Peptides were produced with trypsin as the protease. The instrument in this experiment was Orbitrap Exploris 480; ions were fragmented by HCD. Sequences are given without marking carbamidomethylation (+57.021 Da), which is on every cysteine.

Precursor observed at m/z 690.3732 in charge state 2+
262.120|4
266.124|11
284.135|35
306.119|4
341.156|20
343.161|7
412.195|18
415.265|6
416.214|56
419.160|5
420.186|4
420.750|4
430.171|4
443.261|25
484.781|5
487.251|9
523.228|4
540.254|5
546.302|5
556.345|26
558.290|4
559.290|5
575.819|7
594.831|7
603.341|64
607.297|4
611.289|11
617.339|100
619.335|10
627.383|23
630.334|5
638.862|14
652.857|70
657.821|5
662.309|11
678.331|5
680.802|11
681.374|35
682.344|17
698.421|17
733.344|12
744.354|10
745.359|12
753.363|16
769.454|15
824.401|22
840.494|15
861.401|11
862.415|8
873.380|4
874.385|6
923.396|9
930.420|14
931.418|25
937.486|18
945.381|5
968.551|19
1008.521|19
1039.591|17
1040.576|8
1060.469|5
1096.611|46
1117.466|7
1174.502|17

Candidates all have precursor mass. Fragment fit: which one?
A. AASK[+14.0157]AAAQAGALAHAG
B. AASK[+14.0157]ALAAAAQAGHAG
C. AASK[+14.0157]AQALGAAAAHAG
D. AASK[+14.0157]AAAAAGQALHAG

AASK[+14.0157]ALAAAAQAGHAG, option B. Counting the matched b and y ions gives 9 for A, 24 for B, 9 for C and 9 for D.

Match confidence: highly likely
Fragment annotation:
- b14(2+), 617.339
- b15(2+), 652.857
- b13, 1096.611
- y3, 284.135
- precursor-H2O(2+), 681.374
- b6, 556.345
- b5, 443.261
- b7, 627.383
- y10, 824.401
- y4, 341.156
- y12, 1008.521
- b11, 968.551
- y11, 937.486
- y5, 412.195
- b8, 698.421
- b12, 1039.591
- y9, 753.363
- b10, 840.494
- b9, 769.454
- y3-H2O, 266.124
- y7, 611.289
- y14(2+), 619.335
- y13(2+), 575.819
- a5, 415.265
- b11(2+), 484.781
- y6, 540.254
- b10(2+), 420.750
- y6-NH3, 523.228